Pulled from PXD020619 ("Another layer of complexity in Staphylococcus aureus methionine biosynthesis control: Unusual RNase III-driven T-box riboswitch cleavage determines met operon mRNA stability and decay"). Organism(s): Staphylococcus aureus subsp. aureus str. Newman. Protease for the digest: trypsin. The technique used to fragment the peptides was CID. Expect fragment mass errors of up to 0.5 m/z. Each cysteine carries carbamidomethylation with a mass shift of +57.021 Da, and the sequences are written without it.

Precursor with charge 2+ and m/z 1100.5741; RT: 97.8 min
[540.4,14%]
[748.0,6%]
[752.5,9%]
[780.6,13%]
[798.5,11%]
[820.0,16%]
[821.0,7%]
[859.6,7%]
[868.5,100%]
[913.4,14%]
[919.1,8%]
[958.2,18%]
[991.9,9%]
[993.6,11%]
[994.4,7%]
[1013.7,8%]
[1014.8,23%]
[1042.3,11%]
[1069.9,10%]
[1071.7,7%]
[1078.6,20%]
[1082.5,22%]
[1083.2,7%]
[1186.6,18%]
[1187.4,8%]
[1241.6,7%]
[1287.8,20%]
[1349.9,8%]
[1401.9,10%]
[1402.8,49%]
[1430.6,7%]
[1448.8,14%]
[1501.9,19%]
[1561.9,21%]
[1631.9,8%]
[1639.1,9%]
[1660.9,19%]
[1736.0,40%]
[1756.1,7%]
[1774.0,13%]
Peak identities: 540.4 is y5, 752.5 is y7 +IV, 1014.8 is y9 +YV, 1287.8 is y12 +TGD, 1402.8 is y13 +D, 1501.9 is y14 +V, 1639.1 is y15 +H, 820.0 is y15++, 1736.0 is y16 +P, 868.5 is y16++, 919.1 is y17++ +T, 798.5 is b7, 913.4 is b8 +D, 1071.7 is b10 +TG, 1186.6 is b11 +D, 1349.9 is b12 +Y, 1448.8 is b13 +V, 1561.9 is b14 +I, 1660.9 is b15 +V, 1774.0 is b16 +I, 859.6 is y16-H2O++, 1042.3 is y19-H2O++, 780.6 is b7-H2O, 1430.6 is b13-H2O, 1756.1 is b16-H2O, 1187.4 is b11 isotope
Likeliest peptide: VTYTPHVDTGDYVIVINASK(+8)
Probability: 99%
Calculated monoisotopic mass: 2199.1303 Da
Bond coverage: 13 of 19
Residues the ladder does not order: V1-Y3, T9-G10, N17-K20